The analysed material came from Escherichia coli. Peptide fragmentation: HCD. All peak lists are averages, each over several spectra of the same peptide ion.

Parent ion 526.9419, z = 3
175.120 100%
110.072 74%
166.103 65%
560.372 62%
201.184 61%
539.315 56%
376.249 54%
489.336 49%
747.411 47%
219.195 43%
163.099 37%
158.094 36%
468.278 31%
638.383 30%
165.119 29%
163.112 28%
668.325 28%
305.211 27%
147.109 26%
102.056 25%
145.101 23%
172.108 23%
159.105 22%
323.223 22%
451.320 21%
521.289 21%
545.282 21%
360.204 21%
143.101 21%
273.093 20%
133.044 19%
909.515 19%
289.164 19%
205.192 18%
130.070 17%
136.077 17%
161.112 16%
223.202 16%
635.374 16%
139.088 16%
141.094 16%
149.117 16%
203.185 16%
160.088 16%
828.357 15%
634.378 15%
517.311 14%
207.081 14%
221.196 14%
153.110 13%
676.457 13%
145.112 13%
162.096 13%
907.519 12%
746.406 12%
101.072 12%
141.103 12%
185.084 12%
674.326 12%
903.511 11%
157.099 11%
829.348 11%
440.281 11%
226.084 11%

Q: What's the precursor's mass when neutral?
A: Evaluating 3 × (m/z − 1.00728) gives 1577.804 Da.

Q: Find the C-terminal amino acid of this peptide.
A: Arginine, R.

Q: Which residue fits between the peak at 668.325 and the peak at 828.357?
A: That is a gap of 160.032, so it matches cysteine (C) with carbamidomethylation (residue mass 160.031).

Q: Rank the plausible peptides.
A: [+304.2054]-YAVLC[+57.0215]GGGANHR
Confidence: secure, 99%

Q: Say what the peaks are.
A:
| m/z | ion |
|---|---|
| 175.120 | y1 |
| 668.325 | y7 |
| 828.357 | y8 |
| 468.278 | b1 |
| 539.315 | b2 |
| 638.383 | b3 |
| 158.094 | y1-NH3 |
| 440.281 | a1 |
| 110.072 | Imm-H |
| 133.044 | Imm-C(cam) |
| 136.077 | Imm-Y |
| 305.211 | tag ion |
| 829.348 | y8 13C |

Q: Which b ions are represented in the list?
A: b1, b2 and b3.

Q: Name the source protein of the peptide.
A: Nicotinate-nucleotide pyrophosphorylase [carboxylating] (nadC, P30011), residues 165 to 176.

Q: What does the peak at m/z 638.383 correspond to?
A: You are looking at b3 at m/z 638.383, which corresponds to the first 3 residues (YAV), charge 1+.

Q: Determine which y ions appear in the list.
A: y1, y7 and y8.